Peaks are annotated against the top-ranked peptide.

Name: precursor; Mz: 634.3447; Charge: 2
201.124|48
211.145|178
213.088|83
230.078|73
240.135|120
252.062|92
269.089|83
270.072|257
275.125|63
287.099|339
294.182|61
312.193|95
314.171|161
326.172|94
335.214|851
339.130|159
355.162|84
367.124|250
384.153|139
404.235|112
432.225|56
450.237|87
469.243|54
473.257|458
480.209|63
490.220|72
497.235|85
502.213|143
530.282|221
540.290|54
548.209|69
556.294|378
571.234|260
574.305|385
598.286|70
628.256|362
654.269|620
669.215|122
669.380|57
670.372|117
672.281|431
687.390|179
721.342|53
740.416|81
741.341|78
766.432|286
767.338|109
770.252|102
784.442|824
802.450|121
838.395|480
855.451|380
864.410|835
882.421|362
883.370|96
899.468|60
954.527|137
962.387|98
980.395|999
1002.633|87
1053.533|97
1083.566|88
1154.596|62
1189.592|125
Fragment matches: y5 at 670.372, y7 +GQ at 855.451, y8 +V at 954.527, y9 +E at 1083.566, y10 +A at 1154.596, b3 +LAE at 314.171, y8-NH3++ at 469.243
Candidate sequences:
1. LAEVGQYEQVK[+4.0251]	80%
Neutral mass: 1266.675 Da

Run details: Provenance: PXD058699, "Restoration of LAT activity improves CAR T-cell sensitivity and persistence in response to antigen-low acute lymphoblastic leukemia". The sample derives from Homo sapiens. Peptides were generated by digestion with trypsin. Source instrument: Q Exactive HF-X. The software merged each recognised isotope cluster into one peak at charge 1.